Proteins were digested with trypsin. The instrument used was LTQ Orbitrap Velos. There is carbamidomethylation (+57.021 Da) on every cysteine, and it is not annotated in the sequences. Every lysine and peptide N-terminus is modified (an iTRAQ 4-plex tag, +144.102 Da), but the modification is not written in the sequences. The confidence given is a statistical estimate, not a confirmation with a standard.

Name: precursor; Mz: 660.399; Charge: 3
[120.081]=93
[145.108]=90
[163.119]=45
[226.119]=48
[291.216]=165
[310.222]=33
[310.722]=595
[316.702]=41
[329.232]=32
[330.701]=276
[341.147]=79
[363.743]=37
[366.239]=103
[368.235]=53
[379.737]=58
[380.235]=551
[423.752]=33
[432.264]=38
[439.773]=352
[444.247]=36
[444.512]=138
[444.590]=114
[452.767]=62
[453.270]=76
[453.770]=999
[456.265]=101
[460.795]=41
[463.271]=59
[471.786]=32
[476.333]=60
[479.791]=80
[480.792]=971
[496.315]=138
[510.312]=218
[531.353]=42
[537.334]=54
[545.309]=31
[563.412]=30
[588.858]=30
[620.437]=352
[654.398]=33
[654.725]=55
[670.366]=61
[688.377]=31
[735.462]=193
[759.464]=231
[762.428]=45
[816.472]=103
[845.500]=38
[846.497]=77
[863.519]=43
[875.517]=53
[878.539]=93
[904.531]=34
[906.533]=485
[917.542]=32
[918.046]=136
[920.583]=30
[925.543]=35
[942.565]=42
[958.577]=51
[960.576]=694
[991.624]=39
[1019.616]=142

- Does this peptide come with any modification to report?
  No, none.

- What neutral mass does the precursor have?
  1978.175 Da. Working: subtract the proton mass 1.00728 from the m/z, then multiply by 3.

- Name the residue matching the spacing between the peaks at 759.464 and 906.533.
  A gap of 147.069 fits phenylalanine (F), residue mass 147.068.

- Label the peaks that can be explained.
  imm F 120.081; cleaved tag 145.108; int(PQ) 226.119; y1 291.216; y3(2+) 310.722; b3(2+) 330.701; int(PQD) 341.147; y4(2+) 368.235; b4(2+) 380.235; y5-NH3(2+) 423.752; y5(2+) 432.264; b5(2+) 453.770; y6-H2O(2+) 471.786; y6(2+) 480.792; b6(2+) 510.312; b2 531.353; y7(2+) 537.334; y2 563.412; y3 620.437; precursor-H2O(3+) 654.398; precursor-NH3(3+) 654.725; int(PQDGK) 670.366; y4 735.462; b4 759.464; y5-NH3 846.497; y5 863.519; a5 878.539; b5 906.533; y6-H2O 942.565; y6 960.576; a6 991.624; b6 1019.616

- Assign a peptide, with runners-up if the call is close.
  1. NKEVFIPQDGKK (confidence 99%)

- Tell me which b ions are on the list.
  b2, b3, b4, b5 and b6.

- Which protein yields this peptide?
  Cysteine--tRNA ligase, cytoplasmic (CARS1, P49589), residues 38 to 49.

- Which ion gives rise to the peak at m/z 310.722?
  mz=310.722; ion=y3(2+); description=the last 3 residues (GKK), charge 2+